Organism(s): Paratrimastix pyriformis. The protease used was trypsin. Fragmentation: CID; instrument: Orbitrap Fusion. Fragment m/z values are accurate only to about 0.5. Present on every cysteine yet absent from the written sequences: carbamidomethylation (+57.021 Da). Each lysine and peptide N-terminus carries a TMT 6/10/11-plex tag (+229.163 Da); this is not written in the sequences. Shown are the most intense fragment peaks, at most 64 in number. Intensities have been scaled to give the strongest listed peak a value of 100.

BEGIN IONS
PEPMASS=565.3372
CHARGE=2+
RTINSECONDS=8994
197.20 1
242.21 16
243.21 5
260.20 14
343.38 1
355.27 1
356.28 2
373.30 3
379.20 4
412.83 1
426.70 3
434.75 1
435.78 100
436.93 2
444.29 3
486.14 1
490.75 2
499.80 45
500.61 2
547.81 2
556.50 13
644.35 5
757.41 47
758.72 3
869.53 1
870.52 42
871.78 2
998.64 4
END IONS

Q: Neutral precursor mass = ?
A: Computed: 1128.660 Da. Method: (m/z − 1.00728) × 2.

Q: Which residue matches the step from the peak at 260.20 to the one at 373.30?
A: A gap of 113.10 fits leucine or isoleucine (L/I), residue mass 113.08.

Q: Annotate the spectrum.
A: 242.21 -> y2-H2O; 260.20 -> y2; 355.27 -> y3-H2O; 373.30 -> y3; 444.29 -> a2; 556.50 -> p-H2O^2; 644.35 -> b4; 757.41 -> b5; 870.52 -> b6; 998.64 -> b7

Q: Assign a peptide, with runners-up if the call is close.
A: IEGDLLQL
Estimated confidence: 99%
Alternative assignments: n/a

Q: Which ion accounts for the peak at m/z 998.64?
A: The identity of the m/z 998.64 peak is b7: the first 7 residues (IEGDLLQ), charge 1+.

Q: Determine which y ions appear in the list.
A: y2 and y3.

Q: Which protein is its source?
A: DNA-directed RNA polymerases I and III subunit RPAC1 (PAPYR_4274, A0ABQ8UMP2), residues 345 to 352.

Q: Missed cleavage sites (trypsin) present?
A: No missed cleavages.